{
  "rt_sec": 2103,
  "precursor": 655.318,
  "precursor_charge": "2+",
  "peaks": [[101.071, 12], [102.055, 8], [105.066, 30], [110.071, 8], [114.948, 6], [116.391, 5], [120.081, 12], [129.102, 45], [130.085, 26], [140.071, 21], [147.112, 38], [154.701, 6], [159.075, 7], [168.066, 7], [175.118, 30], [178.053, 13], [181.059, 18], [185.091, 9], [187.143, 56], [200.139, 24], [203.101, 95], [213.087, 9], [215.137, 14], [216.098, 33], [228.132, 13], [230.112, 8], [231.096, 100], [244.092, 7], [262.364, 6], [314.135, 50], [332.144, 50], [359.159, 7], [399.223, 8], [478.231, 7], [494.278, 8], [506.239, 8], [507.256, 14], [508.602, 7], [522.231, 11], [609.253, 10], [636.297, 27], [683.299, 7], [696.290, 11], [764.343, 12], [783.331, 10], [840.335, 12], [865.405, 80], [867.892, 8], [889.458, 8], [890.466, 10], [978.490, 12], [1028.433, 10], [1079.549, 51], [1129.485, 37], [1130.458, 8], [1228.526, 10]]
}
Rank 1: TETITQEC(cam)TVK
Chance of being right: 0.99
Modifications: carbamidomethylation on C8
Molecular formula: C53H92N14O22S
Monoisotopic mass: 1308.6231 Da
Cleavages seen: 6 of 10
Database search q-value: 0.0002
Protein match: PAN2-PAN3 deadenylation complex catalytic subunit PAN2 (PAN2, P53010)
Protein positions: 719-729
Organism: Saccharomyces cerevisiae
Ions assigned: 101.071 is immonium Q, 102.055 is immonium E, 129.102 is y1-H2O, 130.085 is y1-NH3, 147.112 is y1, 187.143 is internal TI-CO, 203.101 is a2, 213.087 is b2-H2O, 215.137 is internal TI, 230.112 is internal TQ, 231.096 is b2, 314.135 is b3-H2O, 332.144 is b3, 507.256 is y4, 636.297 is y5, 865.405 is y7, 978.490 is y8, 1079.549 is y9

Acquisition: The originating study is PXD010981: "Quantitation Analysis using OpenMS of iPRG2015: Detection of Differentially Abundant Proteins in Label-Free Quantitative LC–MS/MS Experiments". Sample source (organism): Saccharomyces cerevisiae. Sample conditions: strain: S288c (ATCC 204508); material: tryptic digest of whole cells with spiked-in protein digests; spike-in mixture: sample 1. Digestion of the proteins employed trypsin. Mass spectrometer Q Exactive, fragmentation HCD.